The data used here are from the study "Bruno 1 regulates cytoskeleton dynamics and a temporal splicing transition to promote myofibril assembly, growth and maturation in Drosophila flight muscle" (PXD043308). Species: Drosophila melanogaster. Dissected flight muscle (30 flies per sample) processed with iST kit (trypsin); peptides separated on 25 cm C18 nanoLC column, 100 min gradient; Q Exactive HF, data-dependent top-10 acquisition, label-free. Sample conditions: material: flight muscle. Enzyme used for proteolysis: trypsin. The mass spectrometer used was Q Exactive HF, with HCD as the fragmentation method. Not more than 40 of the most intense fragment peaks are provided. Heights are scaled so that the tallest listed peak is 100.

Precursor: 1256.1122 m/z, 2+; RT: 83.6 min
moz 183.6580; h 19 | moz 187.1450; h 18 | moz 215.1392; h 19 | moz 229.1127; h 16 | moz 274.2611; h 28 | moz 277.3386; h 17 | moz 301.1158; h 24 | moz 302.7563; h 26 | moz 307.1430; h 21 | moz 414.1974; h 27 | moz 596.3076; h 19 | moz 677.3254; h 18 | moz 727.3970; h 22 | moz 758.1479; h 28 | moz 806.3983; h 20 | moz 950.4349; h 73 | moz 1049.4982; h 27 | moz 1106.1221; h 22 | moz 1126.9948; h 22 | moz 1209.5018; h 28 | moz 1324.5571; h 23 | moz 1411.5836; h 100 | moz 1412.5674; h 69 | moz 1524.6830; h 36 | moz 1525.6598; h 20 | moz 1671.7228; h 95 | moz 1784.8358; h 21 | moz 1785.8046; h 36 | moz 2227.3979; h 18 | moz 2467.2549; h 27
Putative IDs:
- TLLGQDVIFLSDC[Carbamidomethyl]VGSEVEAAC[Carbamidomethyl]K, probability 0.99
Calculated monoisotopic mass: 2510.2033 Da | Intensity explained: 59% | Bonds covered: 11 of 22 | From protein: Phosphoglycerate kinase (Pgk, Q01604)
Peak assignments:
* 307.1430 = y2
* 677.3254 = y6
* 950.4349 = y9
* 1049.4982 = y10
* 1209.5018 = y11
* 1324.5571 = y12
* 1411.5836 = y13
* 1524.6830 = y14
* 1671.7228 = y15
* 1784.8358 = y16
* 215.1392 = b2
* 727.3970 = b7
* 187.1450 = a2
* 301.1158 = GQD internal
* 414.1974 = LGQD internal